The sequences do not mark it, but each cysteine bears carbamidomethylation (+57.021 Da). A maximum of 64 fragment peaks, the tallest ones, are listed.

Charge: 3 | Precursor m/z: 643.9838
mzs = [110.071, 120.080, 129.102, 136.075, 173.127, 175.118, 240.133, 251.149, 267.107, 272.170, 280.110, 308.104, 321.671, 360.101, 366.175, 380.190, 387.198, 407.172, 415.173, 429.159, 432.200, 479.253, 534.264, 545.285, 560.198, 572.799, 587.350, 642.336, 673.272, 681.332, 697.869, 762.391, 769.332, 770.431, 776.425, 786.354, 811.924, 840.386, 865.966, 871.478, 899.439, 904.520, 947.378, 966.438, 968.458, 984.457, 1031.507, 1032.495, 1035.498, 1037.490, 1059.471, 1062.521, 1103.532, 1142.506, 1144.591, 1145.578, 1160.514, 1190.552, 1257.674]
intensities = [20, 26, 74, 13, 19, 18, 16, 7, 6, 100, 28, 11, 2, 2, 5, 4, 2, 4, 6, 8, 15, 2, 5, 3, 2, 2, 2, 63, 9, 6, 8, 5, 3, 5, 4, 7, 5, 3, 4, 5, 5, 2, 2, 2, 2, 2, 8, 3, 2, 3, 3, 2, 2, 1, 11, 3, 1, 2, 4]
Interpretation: CFVEHILCTKPLPCR
Confidence in the match: near certain, 99%
Chemical formula: C84H136N24O22S3 | Calculated mass: 1928.9423 Da | Precursor error: -6.6 ppm | Matched intensity: 51% | Bond coverage: 12 of 14 | Taxon: Homo sapiens | Order not shown by the fragments: C1-F2, P13-C14
Peak labels:
175.12: y1
432.20: y3
545.29: y4
642.34: y5
321.67: y5²⁺
770.43: y6
871.48: y7
1031.51: y8
1144.59: y9
572.80: y9²⁺
1257.67: y10
697.87: y11²⁺
762.39: y12²⁺
811.92: y13²⁺
308.10: b2
407.17: b3
673.27: b5
786.35: b6
899.44: b7
1059.47: b8
1160.51: b9
415.17: y3-NH3
1142.51: b9-H2O
280.11: a2
251.15: internal-HI
267.11: internal-EH
366.18: internal-VEH
380.19: internal-EHI
110.07: imm(H)
120.08: imm(F)

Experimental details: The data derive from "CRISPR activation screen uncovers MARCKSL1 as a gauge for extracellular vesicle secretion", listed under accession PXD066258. This one is from Homo sapiens. TurboID streptavidin pull-down gel bands; reduction, alkylation, in-gel trypsin digestion. Enzyme used for proteolysis: trypsin. Fragmentation = HCD.